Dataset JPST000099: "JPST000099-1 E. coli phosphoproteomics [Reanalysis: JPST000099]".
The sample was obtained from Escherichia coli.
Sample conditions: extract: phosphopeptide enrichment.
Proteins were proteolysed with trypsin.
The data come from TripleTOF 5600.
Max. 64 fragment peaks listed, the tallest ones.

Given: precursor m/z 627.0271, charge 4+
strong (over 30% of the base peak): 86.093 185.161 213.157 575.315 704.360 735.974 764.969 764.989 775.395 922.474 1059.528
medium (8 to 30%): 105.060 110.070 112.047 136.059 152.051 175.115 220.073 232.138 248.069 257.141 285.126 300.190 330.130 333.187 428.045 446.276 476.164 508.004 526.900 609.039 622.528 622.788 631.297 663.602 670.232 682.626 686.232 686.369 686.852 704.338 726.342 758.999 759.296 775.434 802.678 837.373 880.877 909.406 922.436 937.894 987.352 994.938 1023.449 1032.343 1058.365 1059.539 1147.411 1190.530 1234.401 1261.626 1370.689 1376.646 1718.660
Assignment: VLSC[Carbamidomethyl]GNGGSHC[Carbamidomethyl]DAMHFAEELTGR - 0.99
Mods: carbamidomethylation on C4 and carbamidomethylation on C11
Elemental formula: C101H157N33O36S3
Monoisotopic mass: 2504.0631 Da
Explained intensity: 52%
Protein: Phosphoheptose isomerase (gmhA, P63225)
Location: 47-69
Taxon: Escherichia coli
Fragment matches:
110.070  imm(H)
213.157  b2
232.138  y2
248.069  SC[Carbamidomethyl] internal
300.190  b3
330.130  AEE internal
333.187  y3
446.276  y4
575.315  y5
622.528  precursor-H2O^4
622.788  y11-NH3^2
631.297  b6
682.626  y19^3
704.360  y6
735.974  y20^3
764.969  y21^3
775.395  y7
802.678  y22^3
837.373  y14^2
880.877  y15^2
909.406  y16^2
922.474  y8
937.894  y17^2
994.938  y18^2
1023.449  y19^2
1059.528  y9
1261.626  y11
1376.646  y12